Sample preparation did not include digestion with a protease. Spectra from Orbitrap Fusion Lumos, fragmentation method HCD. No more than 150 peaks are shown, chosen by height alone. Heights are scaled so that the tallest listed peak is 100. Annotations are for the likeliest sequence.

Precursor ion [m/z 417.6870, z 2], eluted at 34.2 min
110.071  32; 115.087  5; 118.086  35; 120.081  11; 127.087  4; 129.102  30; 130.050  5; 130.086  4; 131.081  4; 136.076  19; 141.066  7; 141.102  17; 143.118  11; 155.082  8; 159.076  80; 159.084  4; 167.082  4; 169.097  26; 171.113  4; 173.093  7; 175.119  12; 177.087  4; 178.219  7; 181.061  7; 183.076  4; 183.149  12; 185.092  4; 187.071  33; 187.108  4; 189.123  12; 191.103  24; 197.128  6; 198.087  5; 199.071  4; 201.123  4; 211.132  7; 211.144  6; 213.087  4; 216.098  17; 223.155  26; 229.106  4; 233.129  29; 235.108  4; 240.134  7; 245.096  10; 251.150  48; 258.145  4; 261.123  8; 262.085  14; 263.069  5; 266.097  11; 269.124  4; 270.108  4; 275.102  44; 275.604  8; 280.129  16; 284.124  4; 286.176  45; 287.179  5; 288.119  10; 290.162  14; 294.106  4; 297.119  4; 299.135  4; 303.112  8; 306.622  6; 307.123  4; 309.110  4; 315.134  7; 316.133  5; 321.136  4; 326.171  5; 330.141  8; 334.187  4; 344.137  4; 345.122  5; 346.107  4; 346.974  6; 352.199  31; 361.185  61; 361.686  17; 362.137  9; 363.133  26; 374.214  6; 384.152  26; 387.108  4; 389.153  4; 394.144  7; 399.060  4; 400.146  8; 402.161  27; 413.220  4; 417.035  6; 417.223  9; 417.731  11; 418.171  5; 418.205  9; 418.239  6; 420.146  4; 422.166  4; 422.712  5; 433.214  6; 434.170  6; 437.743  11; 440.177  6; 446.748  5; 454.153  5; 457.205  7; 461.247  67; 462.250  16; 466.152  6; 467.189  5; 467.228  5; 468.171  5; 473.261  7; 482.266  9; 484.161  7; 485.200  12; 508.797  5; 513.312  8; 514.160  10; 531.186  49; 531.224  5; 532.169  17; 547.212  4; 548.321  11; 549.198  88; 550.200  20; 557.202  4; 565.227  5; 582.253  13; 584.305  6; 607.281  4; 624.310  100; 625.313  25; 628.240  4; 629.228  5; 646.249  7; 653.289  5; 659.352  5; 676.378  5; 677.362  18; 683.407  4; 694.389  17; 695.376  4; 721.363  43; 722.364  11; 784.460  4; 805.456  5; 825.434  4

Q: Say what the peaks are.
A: 118.086 = y1 +V | 189.123 = y2 +A | 286.176 = y3 +P | 433.214 = y4 +M[Oxidation] | 187.071 = b2 +DA | 288.119 = b3 +T | 402.161 = b4 +N | 549.198 = b5 +M[Oxidation] | 646.249 = b6 +P | 171.113 = y2-H2O | 584.305 = y6-CH4SO | 270.108 = b3-H2O | 384.152 = b4-H2O | 485.200 = b5-CH4SO | 531.186 = b5-H2O | 532.169 = b5-NH3 | 582.253 = b6-CH4SO | 628.240 = b6-H2O | 629.228 = b6-NH3 | 653.289 = b7-CH4SO | 159.076 = a2 | 316.133 = internal M[Oxidation]PA | 345.122 = internal TNM[Oxidation]-H2O | 363.133 = internal TNM[Oxidation] | 434.170 = internal ATNM[Oxidation] | 287.179 = y3 M+1 | 550.200 = b5 M+1

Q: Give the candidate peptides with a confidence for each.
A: DATNM[Oxidation]PAV
Reliability: 99%

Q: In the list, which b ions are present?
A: b2, b3, b4, b5 and b6.

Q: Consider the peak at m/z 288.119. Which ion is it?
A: The ion b3 accounts for m/z 288.119: the first 3 residues (DAT), charge 1+.

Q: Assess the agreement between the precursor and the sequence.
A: +0.6 ppm, based on a calculated m/z of 417.6867.